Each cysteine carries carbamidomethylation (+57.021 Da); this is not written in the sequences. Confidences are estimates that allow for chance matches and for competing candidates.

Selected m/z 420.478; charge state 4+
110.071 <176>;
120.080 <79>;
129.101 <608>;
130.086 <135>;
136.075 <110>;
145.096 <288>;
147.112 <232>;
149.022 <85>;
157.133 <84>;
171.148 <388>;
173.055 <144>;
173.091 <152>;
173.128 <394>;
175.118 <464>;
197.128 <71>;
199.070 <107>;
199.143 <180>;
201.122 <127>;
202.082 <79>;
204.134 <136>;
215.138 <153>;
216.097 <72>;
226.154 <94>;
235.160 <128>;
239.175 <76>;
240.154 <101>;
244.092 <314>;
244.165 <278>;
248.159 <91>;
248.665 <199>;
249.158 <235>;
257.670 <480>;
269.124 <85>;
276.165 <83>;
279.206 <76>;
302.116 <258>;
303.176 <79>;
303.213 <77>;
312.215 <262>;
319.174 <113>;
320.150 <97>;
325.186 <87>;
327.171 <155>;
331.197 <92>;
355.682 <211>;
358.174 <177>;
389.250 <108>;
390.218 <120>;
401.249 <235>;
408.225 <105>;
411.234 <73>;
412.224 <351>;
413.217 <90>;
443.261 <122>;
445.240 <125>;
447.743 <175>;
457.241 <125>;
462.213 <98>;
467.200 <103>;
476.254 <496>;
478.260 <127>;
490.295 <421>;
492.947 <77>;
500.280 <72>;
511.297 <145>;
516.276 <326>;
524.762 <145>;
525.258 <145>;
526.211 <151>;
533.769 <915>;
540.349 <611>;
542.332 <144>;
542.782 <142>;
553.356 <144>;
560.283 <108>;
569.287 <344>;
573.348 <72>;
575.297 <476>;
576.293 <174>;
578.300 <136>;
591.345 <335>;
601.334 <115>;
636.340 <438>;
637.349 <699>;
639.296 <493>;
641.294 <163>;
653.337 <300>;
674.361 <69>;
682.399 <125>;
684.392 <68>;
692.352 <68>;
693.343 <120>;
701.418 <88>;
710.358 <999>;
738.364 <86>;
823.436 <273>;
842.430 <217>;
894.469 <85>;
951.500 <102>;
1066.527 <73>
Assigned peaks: 110.071 imm(H); 129.101 y1-H2O+; 130.086 y1-NH3+; 147.112 y1+; 226.154 y2-H2O+; 244.092 int AN(+0.98)G; 244.165 y2+; 327.171 y6++; 331.197 y3+; 355.682 y7++; 412.224 y8++; 443.261 b4+; 445.240 y4+; 447.743 y9++; 476.254 y10++; 516.276 y5+; 524.762 y11-H2O++; 525.258 y11-NH3++; 533.769 y11++; 542.332 b5+; 560.283 y12-H2O++; 569.287 y12++; 653.337 y6+; 692.352 y7-H2O+; 710.358 y7+; 823.436 y8+; 951.500 y10+; 1066.527 y11+
Sequence: IKNSVAN(+0.98)GALGHANSPK (prob. 0.99)
Modifications: deamidation on N7
Elemental formula: C71H119N23O24
Monoisotopic mass: 1677.8798 Da
Matched intensity: 37%
Bond coverage: 13 of 16
Source protein: Bud site selection protein 4 (BUD4, P47136)
Observed mass: 1677.883 Da
Residues whose order the peaks leave open: I1-S4

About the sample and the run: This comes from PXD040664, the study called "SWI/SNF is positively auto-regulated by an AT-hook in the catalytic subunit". The sample under study is from Saccharomyces cerevisiae. The sample: material: purified SWI/SNF complex bound to nucleosomes; treatment: BS3 crosslinking; dose: 115 uM BS3; time: 2 h crosslinking. The protein sample was treated with trypsin for digestion. Fragmentation was carried out by HCD, with LTQ Orbitrap Elite as the instrument.